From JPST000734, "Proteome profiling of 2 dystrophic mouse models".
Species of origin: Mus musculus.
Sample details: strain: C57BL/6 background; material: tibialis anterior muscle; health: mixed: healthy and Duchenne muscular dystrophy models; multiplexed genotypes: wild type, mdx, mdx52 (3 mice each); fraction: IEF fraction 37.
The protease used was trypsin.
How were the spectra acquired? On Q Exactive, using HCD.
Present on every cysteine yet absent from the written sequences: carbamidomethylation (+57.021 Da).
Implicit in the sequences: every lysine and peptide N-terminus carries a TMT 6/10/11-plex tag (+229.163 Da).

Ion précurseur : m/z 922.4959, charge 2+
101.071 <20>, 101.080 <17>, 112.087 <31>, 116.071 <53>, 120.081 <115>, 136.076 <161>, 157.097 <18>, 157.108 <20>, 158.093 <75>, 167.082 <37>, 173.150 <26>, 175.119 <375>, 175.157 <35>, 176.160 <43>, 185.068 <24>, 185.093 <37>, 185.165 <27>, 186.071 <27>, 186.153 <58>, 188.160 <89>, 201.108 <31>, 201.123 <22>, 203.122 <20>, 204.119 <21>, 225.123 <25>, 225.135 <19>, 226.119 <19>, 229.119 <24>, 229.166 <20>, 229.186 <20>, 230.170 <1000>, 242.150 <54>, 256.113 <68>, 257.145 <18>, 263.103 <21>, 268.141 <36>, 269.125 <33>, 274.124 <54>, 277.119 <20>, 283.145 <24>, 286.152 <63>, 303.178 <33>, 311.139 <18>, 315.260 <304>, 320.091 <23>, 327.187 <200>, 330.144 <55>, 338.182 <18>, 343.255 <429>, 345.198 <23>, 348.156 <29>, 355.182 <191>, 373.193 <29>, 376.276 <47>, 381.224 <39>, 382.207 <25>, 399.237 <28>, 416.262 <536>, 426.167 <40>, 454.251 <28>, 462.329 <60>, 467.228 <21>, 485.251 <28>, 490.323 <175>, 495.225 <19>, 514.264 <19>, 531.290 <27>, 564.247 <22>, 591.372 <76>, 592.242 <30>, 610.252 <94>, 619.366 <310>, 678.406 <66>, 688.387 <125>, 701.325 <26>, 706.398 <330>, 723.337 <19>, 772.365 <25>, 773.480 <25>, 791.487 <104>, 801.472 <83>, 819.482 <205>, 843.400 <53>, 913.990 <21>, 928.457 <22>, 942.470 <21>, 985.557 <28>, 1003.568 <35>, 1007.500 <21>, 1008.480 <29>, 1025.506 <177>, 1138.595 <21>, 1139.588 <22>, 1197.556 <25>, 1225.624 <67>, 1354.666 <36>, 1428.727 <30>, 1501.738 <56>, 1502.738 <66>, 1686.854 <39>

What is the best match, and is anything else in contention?
LFESLPSYFDLQR 0.99

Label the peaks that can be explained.
101.071 -> Imm-Q | 112.087 -> Imm-R-NH3 | 120.081 -> Imm-F | 136.076 -> Imm-Y | 157.097 -> int. PS-CO | 157.108 -> y1-H2O | 158.093 -> y1-NH3 | 167.082 -> int. PS-H2O | 175.119 -> y1 | 185.093 -> int. PS | 201.123 -> int. SL | 229.119 -> int. DL | 230.170 -> whole tag | 242.150 -> int. LQ | 263.103 -> int. FD | 277.119 -> int. FE | 283.145 -> int. YF-CO | 286.152 -> y2-NH3 | 303.178 -> y2 | 311.139 -> int. YF | 315.260 -> a1 | 330.144 -> int. PSY-H2O | 343.255 -> b1 | 348.156 -> int. PSY | 399.237 -> y3-NH3 | 416.262 -> y3 | 426.167 -> int. YFD | 462.329 -> a2 | 490.323 -> b2 | 495.225 -> int. PSYF | 514.264 -> y4-NH3 | 531.290 -> y4 | 591.372 -> a3 | 610.252 -> int. PSYFD | 619.366 -> b3 | 678.406 -> a4 | 688.387 -> b4-H2O | 706.398 -> b4 | 723.337 -> int. PSYFDL | 791.487 -> a5 | 801.472 -> b5-H2O | 819.482 -> b5 | 928.457 -> y7 | 985.557 -> b7-H2O | 1003.568 -> b7 | 1007.500 -> y8-H2O | 1008.480 -> y8-NH3 | 1025.506 -> y8 | 1138.595 -> y9 | 1225.624 -> y10 | 1354.666 -> y11 | 1428.727 -> b10 | 1501.738 -> y12 | 1502.738 -> y12 M+1

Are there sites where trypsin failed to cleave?
No, none.